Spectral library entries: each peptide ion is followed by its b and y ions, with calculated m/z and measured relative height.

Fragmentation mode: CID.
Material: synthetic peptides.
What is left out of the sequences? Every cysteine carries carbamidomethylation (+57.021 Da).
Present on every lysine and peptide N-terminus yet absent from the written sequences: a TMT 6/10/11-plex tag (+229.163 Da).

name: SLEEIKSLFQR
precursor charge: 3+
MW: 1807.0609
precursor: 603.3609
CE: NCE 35
175.119:60 y1
225.627:20 y3++
303.178:30 y2
317.202:100 b1
430.286:110 b2
450.246:70 y3
504.314:100 y6++
559.329:290 b3
560.856:999 y7++
563.330:50 y4
579.860:559 b6++
623.376:599 b7++
625.377:390 y8++
650.362:150 y5
679.918:819 b8++
688.371:480 b4
689.898:240 y9++
746.440:290 y10++
753.453:759 b9++
801.456:90 b5
817.482:879 b10++
1007.620:30 y6
1120.704:20 y7
1249.747:10 y8
END

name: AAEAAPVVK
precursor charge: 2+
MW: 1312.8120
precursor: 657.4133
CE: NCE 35
301.207:160 b1
372.244:150 b2
376.276:340 y1
475.344:260 y2
501.287:470 b3
572.324:579 b4
574.413:50 y3
643.361:829 b5
671.465:999 y4
740.414:40 b6
742.502:320 y5
813.540:340 y6
839.482:160 b7
938.551:170 b8
942.582:120 y7
1013.619:170 y8
END

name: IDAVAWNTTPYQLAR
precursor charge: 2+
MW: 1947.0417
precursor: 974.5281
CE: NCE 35
343.254:280 b1
359.240:30 y3
458.281:999 b2
475.259:20 y8++
487.299:40 y4
529.318:380 b3
628.387:390 b4
650.362:10 y5
660.838:20 y11++
699.424:739 b5
710.373:20 y12++
745.891:30 y13++
747.415:390 y6
803.405:50 y14++
848.462:160 y7
885.503:240 b6
949.510:200 y8
999.546:170 b7
1063.553:360 y9
1100.594:110 b8
1201.641:180 b9
1249.632:500 y10
1320.670:500 y11
1419.738:160 y12
1461.758:50 b11
1490.775:569 y13
1589.816:60 b12
1605.802:170 y14
1702.900:20 b13
1773.937:70 b14
END

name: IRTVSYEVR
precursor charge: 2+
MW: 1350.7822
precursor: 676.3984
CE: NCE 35
274.187:599 y2
343.254:10 b1
376.701:40 y6++
475.287:20 b6++
499.355:50 b2
539.808:80 b7++
566.293:20 y4
589.343:90 b8++
600.403:20 b3
653.325:90 y5
699.471:20 b4
752.394:20 y6
786.503:20 b5
853.441:80 y7
949.567:40 b6
1078.609:999 b7
1177.678:150 b8
END

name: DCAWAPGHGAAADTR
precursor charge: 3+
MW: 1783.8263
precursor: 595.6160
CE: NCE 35
276.167:300 y2
399.696:30 y8++
476.733:110 y10++
512.252:20 y11++
533.268:20 y5
562.761:70 b8++
576.265:20 b3
604.305:10 y6
626.790:40 b10++
661.326:80 y7
662.309:60 b11++
697.827:20 b12++
755.341:999 b13++
762.344:50 b4
798.385:10 y8
833.381:210 b5
855.407:10 y9
952.460:40 y10
987.456:20 b7
END

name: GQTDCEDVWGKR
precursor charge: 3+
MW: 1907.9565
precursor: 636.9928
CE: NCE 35
287.192:20 b1
388.242:40 y4++
415.250:80 b2
437.777:999 y5++
495.290:120 y6++
516.298:40 b3
559.811:40 y7++
589.398:40 y3
639.827:50 y8++
697.340:30 y9++
747.864:50 y10++
775.478:40 y4
791.356:30 b5
811.893:20 y11++
867.930:160 b11++
874.546:30 y5
920.398:70 b6
989.573:10 y6
1035.425:440 b7
1134.494:50 b8
END